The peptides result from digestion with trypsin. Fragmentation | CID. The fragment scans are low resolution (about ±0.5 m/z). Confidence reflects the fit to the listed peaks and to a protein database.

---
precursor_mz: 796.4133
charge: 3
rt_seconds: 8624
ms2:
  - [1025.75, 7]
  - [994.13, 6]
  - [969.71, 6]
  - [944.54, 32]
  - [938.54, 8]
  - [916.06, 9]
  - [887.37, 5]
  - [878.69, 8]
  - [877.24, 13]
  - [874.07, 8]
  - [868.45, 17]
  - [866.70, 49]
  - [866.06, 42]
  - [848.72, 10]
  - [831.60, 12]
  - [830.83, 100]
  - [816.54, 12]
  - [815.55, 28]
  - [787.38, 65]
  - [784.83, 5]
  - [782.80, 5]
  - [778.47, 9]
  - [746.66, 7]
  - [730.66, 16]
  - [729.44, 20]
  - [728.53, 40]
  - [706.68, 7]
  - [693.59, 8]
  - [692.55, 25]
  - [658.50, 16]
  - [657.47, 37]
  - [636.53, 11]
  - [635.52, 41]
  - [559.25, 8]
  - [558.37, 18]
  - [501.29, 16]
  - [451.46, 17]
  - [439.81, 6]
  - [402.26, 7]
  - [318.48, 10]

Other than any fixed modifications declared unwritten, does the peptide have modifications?
Yes. Present: acetylation on the N-terminus and a TMTpro tag on K21.

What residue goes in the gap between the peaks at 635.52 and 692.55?
The step is 57.03; glycine (G) has residue mass 57.02 and matches it.

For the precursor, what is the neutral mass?
Subtract 1.00728 from the m/z and multiply the result by 3: 2386.218 Da.

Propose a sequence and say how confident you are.
[+42.0106]-MDLVGVASPEPGTAAAWGPSK[+304.2071]
Estimated confidence: very strong, 99%

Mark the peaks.
318.48  y3²⁺
402.26  b3
439.81  y5²⁺
451.46  y1
501.29  b4
558.37  b5
559.25  b5+i
635.52  y3
636.53  y3+i
657.47  b6
658.50  b6+i
692.55  y4
693.59  y4+i
728.53  b7
729.44  b7+i
746.66  b16-H2O²⁺
787.38  y13²⁺
815.55  b8
816.54  b8+i
830.83  y14²⁺
848.72  b17²⁺
866.06  y15²⁺
877.24  b18²⁺
878.69  y5

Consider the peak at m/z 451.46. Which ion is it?
Ion y1 is the peak at m/z 451.46: the last residue (K), charge 1+.

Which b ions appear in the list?
b3, b4, b5, b6, b7, b8, b17 and b18.

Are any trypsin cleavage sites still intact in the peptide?
Missed sites: 0.

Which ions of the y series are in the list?
y1, y3, y4, y5, y13, y14 and y15.